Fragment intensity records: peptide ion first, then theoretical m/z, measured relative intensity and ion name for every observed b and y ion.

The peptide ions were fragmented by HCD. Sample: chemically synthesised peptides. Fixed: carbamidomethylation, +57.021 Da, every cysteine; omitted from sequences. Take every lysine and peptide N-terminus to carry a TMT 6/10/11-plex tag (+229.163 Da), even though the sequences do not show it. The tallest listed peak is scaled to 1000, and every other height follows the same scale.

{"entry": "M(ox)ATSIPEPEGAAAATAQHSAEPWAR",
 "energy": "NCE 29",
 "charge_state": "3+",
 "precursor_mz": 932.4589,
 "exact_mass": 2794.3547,
 "peak_mz": [175.119, 246.156, 377.206, 432.235, 448.243, 477.233, 529.288, 541.262, 549.290, 576.781, 627.305, 636.322, 658.331, 662.823, 698.342, 729.368, 733.860, 749.406, 769.379, 797.890, 816.400, 846.459, 910.937, 953.459, 975.502, 990.488, 1023.985, 1034.004, 1080.527, 1081.517, 1134.044, 1152.554, 1201.597, 1253.602, 1258.619, 1324.639, 1329.656, 1395.676, 1400.693, 1466.714, 1471.730, 1537.751, 1542.767, 1594.772, 1723.815, 1820.867, 1842.911],
 "int": [110, 40, 60, 10, 40, 110, 550, 10, 70, 40, 60, 270, 70, 60, 60, 130, 50, 1000, 20, 50, 360, 10, 180, 370, 570, 20, 80, 20, 10, 240, 40, 240, 40, 290, 20, 270, 30, 210, 20, 140, 20, 30, 10, 70, 20, 60, 10],
 "assignment": ["y1", "y2", "b1", "y3", "b2", "y8++", "y4", "y9++", "b3", "y10++", "y11++", "b4", "y5", "y12++", "y13++", "y6", "y14++", "b5", "y15++", "y16++", "y7", "b6", "y18++", "y8", "b7", "b18++", "y20++", "b19++", "y21++", "y9", "b21++", "y10", "b9", "y11", "b10", "y12", "b11", "y13", "b12", "y14", "b13", "y15", "b14", "y16", "y17", "y18", "b17"]}

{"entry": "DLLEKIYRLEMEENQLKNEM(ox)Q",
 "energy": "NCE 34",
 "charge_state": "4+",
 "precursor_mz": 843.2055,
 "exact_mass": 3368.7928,
 "peak_mz": [147.076, 294.112, 345.197, 458.281, 497.310, 529.337, 571.365, 578.018, 585.879, 621.699, 664.713, 667.410, 700.408, 707.727, 745.741, 788.428, 826.122, 866.524, 894.455, 945.208, 996.566, 1007.539, 1026.237, 1061.087, 1118.108, 1182.138, 1238.680],
 "int": [600, 450, 550, 180, 90, 300, 190, 340, 300, 130, 380, 90, 190, 570, 830, 1000, 110, 220, 340, 650, 390, 120, 400, 300, 660, 390, 170],
 "assignment": ["y1", "y2", "b1", "b2", "b8+++", "b5++", "b3", "b10+++", "b6++", "b11+++", "b12+++", "b7++", "b4", "b13+++", "b14+++", "b15+++", "b16+++", "b10++", "y5", "b17+++", "b12++", "y6", "b19+++", "b13++", "b14++", "b15++", "b16++"]}

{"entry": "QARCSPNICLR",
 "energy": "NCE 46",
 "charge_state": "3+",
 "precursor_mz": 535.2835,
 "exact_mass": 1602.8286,
 "peak_mz": [175.119, 281.163, 288.203, 293.187, 358.229, 373.202, 416.718, 429.266, 448.234, 522.266, 561.318, 578.808, 585.367, 675.361, 715.366, 772.413, 832.430, 859.445, 929.482, 1019.476, 1043.525],
 "int": [1000, 20, 120, 180, 470, 40, 250, 310, 210, 690, 160, 40, 80, 200, 40, 460, 30, 170, 30, 190, 160],
 "assignment": ["y1", "y4++", "y2", "b3++", "b1", "b4++", "b5++", "b2", "y3", "b7++", "y4", "b8++", "b3", "y5", "b10++", "y6", "b5", "y7", "b6", "y8", "b7"]}